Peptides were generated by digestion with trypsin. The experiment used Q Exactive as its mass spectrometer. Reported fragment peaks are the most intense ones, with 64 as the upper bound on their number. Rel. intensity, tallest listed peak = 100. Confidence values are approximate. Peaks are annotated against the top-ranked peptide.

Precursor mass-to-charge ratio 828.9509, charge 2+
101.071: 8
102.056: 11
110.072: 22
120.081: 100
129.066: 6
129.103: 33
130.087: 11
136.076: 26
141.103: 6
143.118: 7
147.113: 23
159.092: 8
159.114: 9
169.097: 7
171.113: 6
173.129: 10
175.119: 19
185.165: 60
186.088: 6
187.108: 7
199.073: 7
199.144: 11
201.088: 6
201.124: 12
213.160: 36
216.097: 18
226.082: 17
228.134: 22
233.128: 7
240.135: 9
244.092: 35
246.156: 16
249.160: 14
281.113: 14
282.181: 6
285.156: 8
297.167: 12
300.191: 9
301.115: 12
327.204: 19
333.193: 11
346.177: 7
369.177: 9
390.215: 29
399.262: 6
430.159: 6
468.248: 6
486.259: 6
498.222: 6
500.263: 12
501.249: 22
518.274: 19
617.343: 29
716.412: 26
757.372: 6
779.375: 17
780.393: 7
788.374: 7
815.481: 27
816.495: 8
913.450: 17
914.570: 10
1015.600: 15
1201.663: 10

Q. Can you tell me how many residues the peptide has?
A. Length: 15 residues.

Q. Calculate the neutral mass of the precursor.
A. Taking the proton mass 1.00728 off the m/z and then multiplying by 2 gives 1655.887 Da.

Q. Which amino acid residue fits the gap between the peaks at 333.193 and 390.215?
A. The spacing of 57.022 matches glycine (G), whose residue mass is 57.021.

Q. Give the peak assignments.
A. 185.17 a2; 213.16 b2; 129.10 y1-H2O; 617.34 y5; 390.22 y3; 815.48 y7; 716.41 y6; 147.11 y1; 501.25 y4-NH3; 518.27 y4; 327.20 b3; 1015.60 y9; 500.26 y4-H2O; 301.12 int(NEG); 102.06 imm. E; 333.19 y2; 130.09 y1-NH3; 1201.66 y11; 300.19 int(TVV); 101.07 imm. Q; 159.09 imm. W; 285.16 int(VQG); 282.18 int(TVV-H2O); 399.26 int(TVVV); 430.16 int(NEGE)

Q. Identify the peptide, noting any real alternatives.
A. VLNEGETVVVVQGWK
Match probability: 0.99

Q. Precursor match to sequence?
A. The calculated m/z is 828.9514, so the error is -0.6 ppm.

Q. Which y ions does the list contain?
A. y1, y2, y3, y4, y5, y6, y7, y9 and y11.

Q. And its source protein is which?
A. Pyruvate kinase (ace-8, Q7RVA8), residues 489 to 503.

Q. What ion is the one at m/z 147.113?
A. That peak, m/z 147.113, is y1: the last residue (K), charge 1+.